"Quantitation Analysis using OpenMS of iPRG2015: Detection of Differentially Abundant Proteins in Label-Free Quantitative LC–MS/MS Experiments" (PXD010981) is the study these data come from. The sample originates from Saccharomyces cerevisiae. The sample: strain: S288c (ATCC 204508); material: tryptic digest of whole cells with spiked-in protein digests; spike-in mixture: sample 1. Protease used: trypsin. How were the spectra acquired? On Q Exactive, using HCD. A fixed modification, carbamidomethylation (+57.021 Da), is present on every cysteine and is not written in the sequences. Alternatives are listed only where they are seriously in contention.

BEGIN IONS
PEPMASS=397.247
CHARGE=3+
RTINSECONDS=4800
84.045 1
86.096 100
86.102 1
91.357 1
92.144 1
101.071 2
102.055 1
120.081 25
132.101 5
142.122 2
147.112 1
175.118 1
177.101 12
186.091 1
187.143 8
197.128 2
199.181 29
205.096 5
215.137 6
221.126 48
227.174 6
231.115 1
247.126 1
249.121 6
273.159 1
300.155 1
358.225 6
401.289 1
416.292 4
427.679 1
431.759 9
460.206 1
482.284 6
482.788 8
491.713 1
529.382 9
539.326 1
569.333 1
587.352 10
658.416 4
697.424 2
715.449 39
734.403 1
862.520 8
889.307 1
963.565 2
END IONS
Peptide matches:
  IITFGELLRK: confident, 99%
Mods: none
Molecular formula: C56H96N14O14
Calculated monoisotopic mass: 1188.7230 Da
Backbone bonds with an ion: 7 of 9
Organism: Saccharomyces cerevisiae
Measured neutral mass: 1188.719 Da
Order not shown by the fragments: L8-R9
Peak annotations:
84.05,E-H2O immonium
86.10,L/I immonium
102.06,E immonium
120.08,F immonium
147.11,y1
177.10,int FG-CO
187.14,int IT-CO
197.13,int IT-H2O
199.18,a2
205.10,int FG
215.14,int IT
221.13,int TF-CO
227.17,b2
249.12,int TF
300.16,int GEL
358.23,y6++
416.29,y3
431.76,y7++
482.28,y8++
529.38,y4
658.42,y5
697.42,y6-H2O
715.45,y6
862.52,y7
963.57,y8